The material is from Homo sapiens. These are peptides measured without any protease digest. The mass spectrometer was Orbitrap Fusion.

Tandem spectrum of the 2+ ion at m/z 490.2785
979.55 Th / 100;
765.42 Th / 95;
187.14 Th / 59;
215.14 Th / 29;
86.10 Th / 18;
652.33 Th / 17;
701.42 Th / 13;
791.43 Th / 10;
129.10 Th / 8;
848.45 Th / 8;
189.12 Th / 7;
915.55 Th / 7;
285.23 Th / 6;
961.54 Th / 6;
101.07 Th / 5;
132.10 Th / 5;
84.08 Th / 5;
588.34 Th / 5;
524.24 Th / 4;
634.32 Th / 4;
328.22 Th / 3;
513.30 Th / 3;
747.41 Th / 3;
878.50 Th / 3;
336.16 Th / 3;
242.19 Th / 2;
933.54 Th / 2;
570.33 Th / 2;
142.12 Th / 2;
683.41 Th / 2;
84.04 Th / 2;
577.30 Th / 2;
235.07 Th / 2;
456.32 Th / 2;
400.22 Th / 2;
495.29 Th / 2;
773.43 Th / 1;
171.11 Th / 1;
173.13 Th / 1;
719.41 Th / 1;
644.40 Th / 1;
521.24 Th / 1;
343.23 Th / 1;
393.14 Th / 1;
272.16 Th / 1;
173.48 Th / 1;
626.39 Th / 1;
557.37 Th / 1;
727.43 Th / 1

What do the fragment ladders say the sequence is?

The precursor sits at m/z 490.2785 with charge 2+, so the neutral mass is 978.542 Da.

y series, reading in from the C-terminus, initial value water plus a proton (19.018):
y1 132.10: +113.08 = L/I
y2 189.12: +57.02 = G
y3 336.16: +147.04 = M(+15.99)
y5 524.24: +188.08 = possibly G + M, or S + T
y6 652.33: +128.09 = K
y7 765.42: +113.09 = L/I
y8 878.50: +113.08 = L/I
Delta (MH+ - last y): 101.05 = T

b ions, from the N-terminus, starting at a proton (1.007):
b2 215.14: +214.13 = possibly L/I + T
b3 328.22: +113.08 = L/I
b4 456.32: +128.10 = K
b5 557.37: +101.05 = T
b6 644.40: +87.03 = S
b7 791.43: +147.03 = M(+15.99)
b8 848.45: +57.02 = G
What remains between the final b ion and the whole peptide (MH+, less water)? 113.09 = L/I

The spectrum is assigned to TLLKTSM(+15.99)GL, calculated mass 978.542 Da. Note that the steps do not separate L from I.

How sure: firm
Fragment matches:
84.08  imm K-NH3
86.10  imm L/I
132.10  y1
171.11  y2-H2O
187.14  a2
189.12  y2
215.14  b2
235.07  int(SM(+15.99))
242.19  int(LK)
272.16  y3-CH4SO
328.22  b3
336.16  y3
343.23  int(LKT)
393.14  int(TSM(+15.99)G)
456.32  b4
524.24  y5
557.37  b5
588.34  y6-CH4SO
626.39  b6-H2O
634.32  y6-H2O
644.40  b6
652.33  y6
701.42  y7-CH4SO
727.43  b7-CH4SO
747.41  y7-H2O
765.42  y7
773.43  b7-H2O
791.43  b7
848.45  b8
878.50  y8
979.55  precursor